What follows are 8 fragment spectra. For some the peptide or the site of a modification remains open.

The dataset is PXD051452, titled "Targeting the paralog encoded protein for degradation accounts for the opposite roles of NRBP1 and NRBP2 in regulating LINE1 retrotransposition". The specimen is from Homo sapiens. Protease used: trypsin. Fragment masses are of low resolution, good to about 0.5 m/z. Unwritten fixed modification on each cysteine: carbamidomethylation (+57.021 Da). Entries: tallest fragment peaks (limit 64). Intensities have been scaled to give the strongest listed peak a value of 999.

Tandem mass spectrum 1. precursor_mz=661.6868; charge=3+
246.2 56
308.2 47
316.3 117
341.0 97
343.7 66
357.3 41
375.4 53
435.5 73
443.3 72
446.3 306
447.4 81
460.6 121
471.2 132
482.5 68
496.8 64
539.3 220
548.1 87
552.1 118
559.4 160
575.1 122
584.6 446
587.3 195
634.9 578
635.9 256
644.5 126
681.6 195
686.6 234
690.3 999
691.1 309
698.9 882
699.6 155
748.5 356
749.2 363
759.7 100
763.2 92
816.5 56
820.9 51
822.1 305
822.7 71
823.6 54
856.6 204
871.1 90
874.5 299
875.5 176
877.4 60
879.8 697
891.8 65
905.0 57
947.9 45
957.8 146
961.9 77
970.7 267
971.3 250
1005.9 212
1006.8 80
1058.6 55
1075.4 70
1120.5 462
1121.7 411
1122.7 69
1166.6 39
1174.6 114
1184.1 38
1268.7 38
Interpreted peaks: 698.9 -> y13 2+ | 879.8 -> y16 2+ | 634.9 -> y12 2+ | 584.6 -> y11 2+ | 748.5 -> y14 2+ | 822.1 -> y15 2+ | 686.6 -> y6 | 539.3 -> y5 | 856.6 -> y8 | 587.3 -> b5 | 559.4 -> a5 | 957.8 -> y9 | 341.0 -> b3 | 482.5 -> y4 | 343.7 -> y6 2+ | 905.0 -> b17 2+ | 816.5 -> b7 | 1166.6 -> b11-H2O | 1268.7 -> y12
Best hit: [+26.0157]-QADFVQTPITGIFGGHIR
How sure: moderate

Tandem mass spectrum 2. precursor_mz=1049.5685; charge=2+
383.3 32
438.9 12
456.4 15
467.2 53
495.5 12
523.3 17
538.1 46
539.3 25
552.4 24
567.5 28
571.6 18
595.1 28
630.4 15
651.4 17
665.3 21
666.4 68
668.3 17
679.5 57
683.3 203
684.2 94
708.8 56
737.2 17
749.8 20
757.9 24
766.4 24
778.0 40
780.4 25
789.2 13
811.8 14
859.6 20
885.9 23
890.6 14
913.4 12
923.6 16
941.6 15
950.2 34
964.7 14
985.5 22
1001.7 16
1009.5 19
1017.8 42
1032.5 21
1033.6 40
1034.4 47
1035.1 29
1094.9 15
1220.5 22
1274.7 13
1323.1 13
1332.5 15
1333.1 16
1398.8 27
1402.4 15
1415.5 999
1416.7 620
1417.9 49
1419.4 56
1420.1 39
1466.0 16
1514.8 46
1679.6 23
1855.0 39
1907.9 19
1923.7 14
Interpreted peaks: 1415.5 -> y13 | 1416.7 -> y13 isotope | 683.3 -> b6 | 684.2 -> b6 isotope | 666.4 -> b6-NH3 | 679.5 -> y6 | 467.2 -> y4-H2O | 1514.8 -> y14 | 1855.0 -> b17 | 950.2 -> y17 2+ | 1398.8 -> y13-NH3 | 780.4 -> b7 | 757.9 -> y14 2+ | 766.4 -> y7 | 885.9 -> y16 2+ | 665.3 -> b6-H2O
Best hit: AQQE[+14.0157]LVPPQQQASPPQLPK
How sure: low

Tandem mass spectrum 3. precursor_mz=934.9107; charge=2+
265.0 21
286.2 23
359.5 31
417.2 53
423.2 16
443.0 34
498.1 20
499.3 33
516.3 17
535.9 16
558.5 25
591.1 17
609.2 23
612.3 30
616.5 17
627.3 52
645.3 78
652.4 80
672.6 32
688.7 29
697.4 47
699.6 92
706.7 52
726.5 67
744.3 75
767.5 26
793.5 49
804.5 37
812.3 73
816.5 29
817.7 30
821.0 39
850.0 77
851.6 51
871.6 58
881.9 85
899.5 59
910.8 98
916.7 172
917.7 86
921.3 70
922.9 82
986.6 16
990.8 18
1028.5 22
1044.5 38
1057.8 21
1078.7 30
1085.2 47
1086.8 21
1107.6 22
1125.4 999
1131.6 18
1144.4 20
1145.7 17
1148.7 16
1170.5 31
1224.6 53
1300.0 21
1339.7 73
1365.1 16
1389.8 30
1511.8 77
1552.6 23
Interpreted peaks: 1125.4 -> y9 | 699.6 -> y5 | 645.3 -> b6 | 1511.8 -> y13 | 744.3 -> b7 | 812.3 -> y6 | 1339.7 -> y11 | 726.5 -> b7-H2O | 899.5 -> y7 | 1224.6 -> y10 | 627.3 -> b6-H2O | 821.0 -> y14 2+ | 1170.5 -> b11 | 1028.5 -> y8 | 1107.6 -> y9-H2O | 423.2 -> y3
Best hit: EVEGDDVPESIM[+31.9898]LEM[+15.9949]K
How sure: high
Explained intensity: 49%
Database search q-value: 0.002

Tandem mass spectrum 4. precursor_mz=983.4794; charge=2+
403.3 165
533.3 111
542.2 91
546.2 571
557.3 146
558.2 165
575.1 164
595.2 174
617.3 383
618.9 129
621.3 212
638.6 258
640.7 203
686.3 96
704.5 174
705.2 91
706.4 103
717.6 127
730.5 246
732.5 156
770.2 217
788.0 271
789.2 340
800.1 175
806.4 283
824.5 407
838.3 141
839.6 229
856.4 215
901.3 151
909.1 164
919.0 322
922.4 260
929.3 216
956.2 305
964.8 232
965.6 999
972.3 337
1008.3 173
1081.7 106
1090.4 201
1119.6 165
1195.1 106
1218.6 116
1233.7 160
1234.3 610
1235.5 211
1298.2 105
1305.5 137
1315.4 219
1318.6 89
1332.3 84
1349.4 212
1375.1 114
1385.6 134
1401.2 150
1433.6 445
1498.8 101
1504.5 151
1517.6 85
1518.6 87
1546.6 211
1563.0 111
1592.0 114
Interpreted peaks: 1234.3 -> y10 | 546.2 -> y4 | 1433.6 -> y12 | 617.3 -> y5 | 972.3 -> y8 | 730.5 -> y6 | 1349.4 -> b13 | 1235.5 -> y10 isotope | 1546.6 -> b15-NH3 | 1090.4 -> b11-H2O | 403.3 -> y3 | 1119.6 -> y9 | 1504.5 -> y13 | 1305.5 -> y11 | 717.6 -> y12 2+ | 533.3 -> b6
Best hit: SSLSSAQADFNQLAE[+14.0157]LDR
How sure: high
Explained intensity: 32%
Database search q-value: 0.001

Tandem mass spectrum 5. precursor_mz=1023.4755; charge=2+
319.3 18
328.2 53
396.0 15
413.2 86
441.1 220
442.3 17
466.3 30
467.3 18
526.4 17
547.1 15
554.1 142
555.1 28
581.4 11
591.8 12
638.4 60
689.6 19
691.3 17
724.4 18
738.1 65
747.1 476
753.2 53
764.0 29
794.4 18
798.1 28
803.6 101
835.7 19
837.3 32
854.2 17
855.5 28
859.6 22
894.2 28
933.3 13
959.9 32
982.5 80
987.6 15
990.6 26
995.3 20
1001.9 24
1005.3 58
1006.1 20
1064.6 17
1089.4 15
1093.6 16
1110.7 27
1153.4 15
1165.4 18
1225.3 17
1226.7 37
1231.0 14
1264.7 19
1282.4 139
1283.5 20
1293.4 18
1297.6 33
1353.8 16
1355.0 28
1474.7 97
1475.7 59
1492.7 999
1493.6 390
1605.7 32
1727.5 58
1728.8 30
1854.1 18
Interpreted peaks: 1492.7 -> y14 | 747.1 -> y14 2+ | 1493.6 -> y14 isotope | 441.1 -> b4 | 554.1 -> b5 | 1282.4 -> y12 | 803.6 -> y15 2+ or b8-H2O | 1474.7 -> y14-H2O | 413.2 -> a4 | 982.5 -> y9 | 638.4 -> y6 | 1727.5 -> b16 | 328.2 -> b3 | 753.2 -> y7 | 1605.7 -> y15 | 466.3 -> y4 | 555.1 -> b5 isotope | 1283.5 -> y12 isotope | 442.3 -> b4 isotope
Best hit: [+26.0157]-ADDLLPLGDQTQDGDFGSR
How sure: high
Explained intensity: 75%
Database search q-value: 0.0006

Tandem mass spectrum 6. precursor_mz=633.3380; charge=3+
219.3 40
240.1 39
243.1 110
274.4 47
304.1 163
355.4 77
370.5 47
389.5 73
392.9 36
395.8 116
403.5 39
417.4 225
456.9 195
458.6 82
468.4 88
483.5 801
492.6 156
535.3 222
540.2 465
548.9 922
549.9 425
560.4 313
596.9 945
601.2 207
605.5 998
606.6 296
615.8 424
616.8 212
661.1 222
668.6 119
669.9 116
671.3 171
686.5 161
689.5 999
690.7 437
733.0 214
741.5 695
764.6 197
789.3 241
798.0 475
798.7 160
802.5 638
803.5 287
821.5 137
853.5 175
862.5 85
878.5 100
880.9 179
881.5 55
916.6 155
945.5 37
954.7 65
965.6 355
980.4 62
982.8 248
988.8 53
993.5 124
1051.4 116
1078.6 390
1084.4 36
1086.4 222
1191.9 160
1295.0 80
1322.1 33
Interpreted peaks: 689.5 -> y5 | 605.5 -> b10 2+ | 548.9 -> b9 2+ | 483.5 -> b8-H2O 2+ | 741.5 -> b12 2+ | 802.5 -> y6 | 798.0 -> b13 2+ | 540.2 -> b9-H2O 2+ | 690.7 -> y5 isotope | 560.4 -> y4 | 803.5 -> y6 isotope | 789.3 -> b13-H2O 2+ | 417.4 -> y3 | 661.1 -> b11-H2O 2+ | 764.6 -> y12 2+ | 456.9 -> b7 2+ | 853.5 -> b14-H2O 2+ | 304.1 -> y2 | 686.5 -> y11 2+ | 492.6 -> b8 2+ | 669.9 -> b11 2+ | 862.5 -> b14 2+ | 458.6 -> y7 2+ | 240.1 -> b2-H2O
Best hit: EQLRQEQALLEE[+14.0157]IER
How sure: high
Explained intensity: 58%
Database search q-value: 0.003

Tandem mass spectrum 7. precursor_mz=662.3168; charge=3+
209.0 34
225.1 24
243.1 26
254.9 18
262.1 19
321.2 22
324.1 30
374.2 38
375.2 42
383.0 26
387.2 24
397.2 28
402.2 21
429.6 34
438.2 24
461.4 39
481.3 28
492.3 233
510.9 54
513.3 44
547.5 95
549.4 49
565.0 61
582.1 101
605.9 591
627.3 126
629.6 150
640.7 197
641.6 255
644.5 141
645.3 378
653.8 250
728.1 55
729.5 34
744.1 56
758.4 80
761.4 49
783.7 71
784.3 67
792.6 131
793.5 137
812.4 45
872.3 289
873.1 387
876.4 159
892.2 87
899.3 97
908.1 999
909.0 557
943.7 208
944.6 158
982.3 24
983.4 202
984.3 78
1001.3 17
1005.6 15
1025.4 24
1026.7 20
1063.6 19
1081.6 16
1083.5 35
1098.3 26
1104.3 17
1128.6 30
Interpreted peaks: 908.1 -> y15 2+ | 872.3 -> y14 2+ | 943.7 -> y16 2+ | 876.4 -> b8-H2O | 629.6 -> y16 3+ | 644.5 -> b6 | 792.6 -> y13 2+ | 627.3 -> y5 | 582.1 -> y14 3+ | 899.3 -> y15-H2O 2+ or y15-NH3 2+ | 758.4 -> y6 | 565.0 -> b10 2+ | 728.1 -> y12 2+ | 513.3 -> b5-H2O | 1128.6 -> b10 | 402.2 -> b4
Best hit: VAACELLHSM[+15.9949]VMFM[+31.9898]LGK
How sure: moderate
Also possible: VAACELLHSM[+15.9949]VM[+31.9898]FMLGK - very low

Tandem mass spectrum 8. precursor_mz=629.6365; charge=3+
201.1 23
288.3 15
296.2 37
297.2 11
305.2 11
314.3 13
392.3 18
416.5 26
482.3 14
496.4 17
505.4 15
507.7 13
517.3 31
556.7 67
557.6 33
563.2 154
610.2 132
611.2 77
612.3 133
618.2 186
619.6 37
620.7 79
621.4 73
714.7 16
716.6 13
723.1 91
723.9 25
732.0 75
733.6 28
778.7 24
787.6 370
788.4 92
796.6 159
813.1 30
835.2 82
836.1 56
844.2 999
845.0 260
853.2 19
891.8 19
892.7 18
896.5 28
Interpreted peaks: 844.2 -> y15 2+ | 787.6 -> y14 2+ | 563.2 -> y15 3+ | 610.2 -> b6 | 723.1 -> y13-H2O 2+ | 835.2 -> y15-H2O 2+ | 732.0 -> y13 2+ | 296.2 -> b3-H2O | 619.6 -> y6 | 517.3 -> y9 2+ | 896.5 -> y8 | 733.6 -> y7 | 201.1 -> b2
Best hit: SLLE[-18.0106]GQEDHYNNLSASK
How sure: very low
Also possible: SLLEGQED[-18.0106]HYNNLSASK - very low; SLLEGQE[-18.0106]DHYNNLSASK - very low